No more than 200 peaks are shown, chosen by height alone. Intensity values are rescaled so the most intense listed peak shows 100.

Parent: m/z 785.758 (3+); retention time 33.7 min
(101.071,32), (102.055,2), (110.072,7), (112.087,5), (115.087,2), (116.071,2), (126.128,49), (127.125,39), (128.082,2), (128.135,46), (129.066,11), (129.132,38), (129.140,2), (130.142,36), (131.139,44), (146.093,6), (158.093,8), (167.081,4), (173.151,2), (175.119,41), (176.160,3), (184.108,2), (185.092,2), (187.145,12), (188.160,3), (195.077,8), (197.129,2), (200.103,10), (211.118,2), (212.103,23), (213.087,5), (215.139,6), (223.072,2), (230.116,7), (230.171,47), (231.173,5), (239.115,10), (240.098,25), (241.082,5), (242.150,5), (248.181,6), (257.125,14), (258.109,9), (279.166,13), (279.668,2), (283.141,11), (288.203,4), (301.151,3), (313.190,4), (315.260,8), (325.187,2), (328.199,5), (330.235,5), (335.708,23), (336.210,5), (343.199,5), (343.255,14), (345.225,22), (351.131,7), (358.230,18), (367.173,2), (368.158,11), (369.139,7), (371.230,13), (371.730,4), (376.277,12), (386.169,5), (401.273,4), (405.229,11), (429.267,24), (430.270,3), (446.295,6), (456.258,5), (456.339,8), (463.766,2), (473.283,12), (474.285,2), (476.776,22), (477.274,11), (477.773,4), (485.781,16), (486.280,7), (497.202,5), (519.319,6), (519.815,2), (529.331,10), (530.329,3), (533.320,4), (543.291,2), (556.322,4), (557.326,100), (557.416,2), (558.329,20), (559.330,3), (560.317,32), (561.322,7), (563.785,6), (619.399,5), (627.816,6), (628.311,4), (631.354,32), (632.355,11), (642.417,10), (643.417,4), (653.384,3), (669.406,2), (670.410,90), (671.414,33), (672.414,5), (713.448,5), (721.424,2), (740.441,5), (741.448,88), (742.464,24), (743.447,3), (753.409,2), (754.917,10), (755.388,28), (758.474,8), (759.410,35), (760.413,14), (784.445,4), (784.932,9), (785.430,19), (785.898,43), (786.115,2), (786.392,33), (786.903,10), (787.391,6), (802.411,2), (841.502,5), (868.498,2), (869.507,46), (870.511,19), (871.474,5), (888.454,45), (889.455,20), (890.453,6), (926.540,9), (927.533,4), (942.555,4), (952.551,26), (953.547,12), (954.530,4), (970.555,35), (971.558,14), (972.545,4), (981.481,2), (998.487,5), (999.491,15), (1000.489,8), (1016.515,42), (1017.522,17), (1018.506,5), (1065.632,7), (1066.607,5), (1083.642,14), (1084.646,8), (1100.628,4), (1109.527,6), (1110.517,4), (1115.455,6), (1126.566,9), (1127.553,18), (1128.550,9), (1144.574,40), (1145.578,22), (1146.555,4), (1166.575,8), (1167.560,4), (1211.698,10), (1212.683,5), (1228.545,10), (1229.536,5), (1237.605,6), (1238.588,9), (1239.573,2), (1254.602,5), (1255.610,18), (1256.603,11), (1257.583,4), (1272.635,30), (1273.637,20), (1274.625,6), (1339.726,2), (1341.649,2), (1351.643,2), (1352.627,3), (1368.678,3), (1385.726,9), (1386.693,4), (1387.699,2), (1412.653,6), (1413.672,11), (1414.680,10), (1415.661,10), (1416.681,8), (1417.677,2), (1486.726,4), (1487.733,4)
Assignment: (tmt)-QAQLAQTLQQQEQASQGLR (0.99)
Mods: a TMT 6/10/11-plex tag on the N-terminus
Chemical formula: C95[13C]4H168N31[15N]O34
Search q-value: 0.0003
Protein match: Nuclear mitotic apparatus protein 1 (NUMA1, Q14980)
Residues: 532-550
Species: Homo sapiens
Order taken from the database: none
Matched peaks: 175.119 -> y(1) | 288.203 -> y(2) | 345.225 -> y(3) | 473.283 -> y(4) | 560.317 -> y(5) | 631.354 -> y(6) | 759.410 -> y(7) | 888.454 -> y(8) | 1016.515 -> y(9) | 1144.574 -> y(10) | 1272.635 -> y(11) | 1385.726 -> y(12) | 358.230 -> b(1) | 429.267 -> b(2) | 557.326 -> b(3) | 670.410 -> b(4) | 741.448 -> b(5) | 869.507 -> b(6) | 970.555 -> b(7) | 1083.642 -> b(8) | 1211.698 -> b(9) | 158.093 -> y(1)-17 | 328.199 -> y(3)-17 | 456.258 -> y(4)-17 | 543.291 -> y(5)-17 | 999.491 -> y(9)-17 | 1126.566 -> y(10)-18 | 1127.553 -> y(10)-17 | 563.785 -> y(10)-18^2 | 1255.610 -> y(11)-17 | 627.816 -> y(11)-18^2 | 1368.678 -> y(12)-17 | 653.384 -> b(4)-17 | 952.551 -> b(7)-18 | 1065.632 -> b(8)-18 | 1066.607 -> b(8)-17 | 330.235 -> a(1) | 401.273 -> a(2) | 529.331 -> a(3) | 642.417 -> a(4) | 713.448 -> a(5) | 942.555 -> a(7) | 187.145 -> internal TL-28 | 197.129 -> internal TL-18 | 200.103 -> internal AQ | 212.103 -> internal QT-18 | 215.139 -> internal TL | 230.116 -> internal QT | 240.098 -> internal QE-18 | 242.150 -> internal QL | 257.125 -> internal QQ | 258.109 -> internal QE | 283.141 -> internal AQT-18 | 301.151 -> internal AQT | 313.190 -> internal AQL | 325.187 -> internal QTL-18 | 343.199 -> internal QTL | 368.158 -> internal QQE-18 | 386.169 -> internal QQE | 101.071 -> immonium Q | 102.055 -> immonium E | 112.087 -> immonium R-17 | 230.171 -> tag ion | 126.128 -> reporter | 127.125 -> reporter | 128.135 -> reporter | 129.132 -> reporter | 129.140 -> reporter | 130.142 -> reporter | 131.139 -> reporter | 231.173 -> tag ion iso1 | 430.270 -> b(2) iso1 | 474.285 -> y(4) iso1 | 558.329 -> b(3) iso1 | 559.330 -> b(3) iso2 | 561.322 -> y(5) iso1 | 632.355 -> y(6) iso1 | 643.417 -> a(4) iso1 | 671.414 -> b(4) iso1 | 672.414 -> b(4) iso2 | 760.413 -> y(7) iso1 | 870.511 -> b(6) iso1 | 889.455 -> y(8) iso1 | 890.453 -> y(8) iso2 | 953.547 -> b(7)-18 iso1 | 971.558 -> b(7) iso1 | 1000.489 -> y(9)-17 iso1 | 1017.522 -> y(9) iso1 | 1084.646 -> b(8) iso1 | 1128.550 -> y(10)-17 iso1 | 1145.578 -> y(10) iso1 | 1256.603 -> y(11)-17 iso1 | 1273.637 -> y(11) iso1

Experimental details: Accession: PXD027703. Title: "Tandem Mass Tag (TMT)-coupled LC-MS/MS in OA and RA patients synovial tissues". Organism(s): Homo sapiens. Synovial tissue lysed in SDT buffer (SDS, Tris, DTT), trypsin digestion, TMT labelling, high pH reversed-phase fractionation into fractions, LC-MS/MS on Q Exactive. Sample conditions: run type: fraction series; material: synovial tissue; mixed groups: rheumatoid arthritis pools and osteoarthritis pools; extract: high pH reversed-phase peptide fraction. Cleaved with trypsin. Recorded with HCD fragmentation (instrument: Q Exactive).